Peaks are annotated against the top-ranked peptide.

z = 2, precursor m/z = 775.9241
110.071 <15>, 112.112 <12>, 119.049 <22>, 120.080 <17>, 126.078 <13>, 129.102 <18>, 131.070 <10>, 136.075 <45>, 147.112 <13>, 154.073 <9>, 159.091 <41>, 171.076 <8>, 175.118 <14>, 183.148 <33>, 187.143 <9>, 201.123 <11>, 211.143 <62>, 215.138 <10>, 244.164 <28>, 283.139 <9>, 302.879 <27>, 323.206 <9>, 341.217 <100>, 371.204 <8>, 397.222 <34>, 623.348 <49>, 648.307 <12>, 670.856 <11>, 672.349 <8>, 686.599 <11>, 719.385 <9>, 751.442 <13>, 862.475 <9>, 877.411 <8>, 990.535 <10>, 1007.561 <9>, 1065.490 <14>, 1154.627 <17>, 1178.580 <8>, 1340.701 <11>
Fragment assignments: 147.112 is y1 +K | 244.164 is y2 +P | 341.217 is y3 +P | 623.348 is y6 +PGQ | 751.442 is y7 +K | 1007.561 is y9 +QQ | 1154.627 is y10 +F | 1340.701 is y11 +W | 670.856 is y11^2+ | 211.143 is b2 +[Delta:H(2)C(2)]-LA | 397.222 is b3 +W | 672.349 is b5 +FQ | 129.102 is y1-H2O | 323.206 is y3-H2O | 862.475 is y8-NH3 | 990.535 is y9-NH3 | 112.112 is a1 | 183.148 is a2 | 283.139 is int. PGQ | 120.080 is imm F | 159.091 is imm W
Match: [Delta:H(2)C(2)]-LAWFQQKPGQPPK
How sure: 75%

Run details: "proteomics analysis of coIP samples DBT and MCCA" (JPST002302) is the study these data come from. Sample: Mus musculus. Recorded for this sample: genotype: wild type; treatment: anti-DBT antibody pull-down. The peptides come from proteins digested with trypsin. Acquisition details: instrument Q Exactive, fragmentation HCD.